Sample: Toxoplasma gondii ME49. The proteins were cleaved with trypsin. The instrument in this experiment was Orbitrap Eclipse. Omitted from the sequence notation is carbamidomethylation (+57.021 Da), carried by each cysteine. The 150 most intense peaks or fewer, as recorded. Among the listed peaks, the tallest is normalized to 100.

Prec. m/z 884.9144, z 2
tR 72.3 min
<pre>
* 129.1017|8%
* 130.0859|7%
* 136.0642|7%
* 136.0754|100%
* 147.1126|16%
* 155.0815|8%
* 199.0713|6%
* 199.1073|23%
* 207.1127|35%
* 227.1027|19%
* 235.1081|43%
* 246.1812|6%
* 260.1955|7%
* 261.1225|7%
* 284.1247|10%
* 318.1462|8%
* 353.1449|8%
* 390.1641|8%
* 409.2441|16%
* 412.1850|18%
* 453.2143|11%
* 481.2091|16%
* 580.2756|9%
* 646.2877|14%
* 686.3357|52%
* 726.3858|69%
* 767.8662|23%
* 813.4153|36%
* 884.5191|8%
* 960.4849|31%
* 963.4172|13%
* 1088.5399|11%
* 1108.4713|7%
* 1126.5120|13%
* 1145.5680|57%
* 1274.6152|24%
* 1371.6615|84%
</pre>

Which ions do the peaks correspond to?
147.1126 → y(1) +K
246.1812 → y(2) +V
409.2441 → y(3) +Y
726.3858 → y(6) +PGY
813.4153 → y(7) +S
960.4849 → y(8) +F
1088.5399 → y(9) +Q
1145.5680 → y(10) +G
1274.6152 → y(11) +E
1371.6615 → y(12) +P
686.3357 → y(12)++
767.8662 → y(13)++ +Y
235.1081 → b(2) +YA
129.1017 → y(1)-H2O
130.0859 → y(1)-NH3
207.1127 → a(2)
155.0815 → PG internal
199.1073 → PE-CO internal
227.1027 → PE internal
261.1225 → YP internal
284.1247 → PEG internal
318.1462 → PGY internal
390.1641 → YPE internal
412.1850 → PEGQ internal
481.2091 → PGYY internal
580.2756 → PGYYV internal
646.2877 → PEGQFS internal
136.0754 → Imm-Y

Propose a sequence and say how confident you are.
YAYPEGQFSPGYYVK - 99%

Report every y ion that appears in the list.
y1, y2, y3, y6, y7, y8, y9, y10, y11, y12 and y13.

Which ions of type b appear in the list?
b2.

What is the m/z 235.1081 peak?
What appears at m/z 235.1081 is b(2), namely the first 2 residues (YA), charge 1+.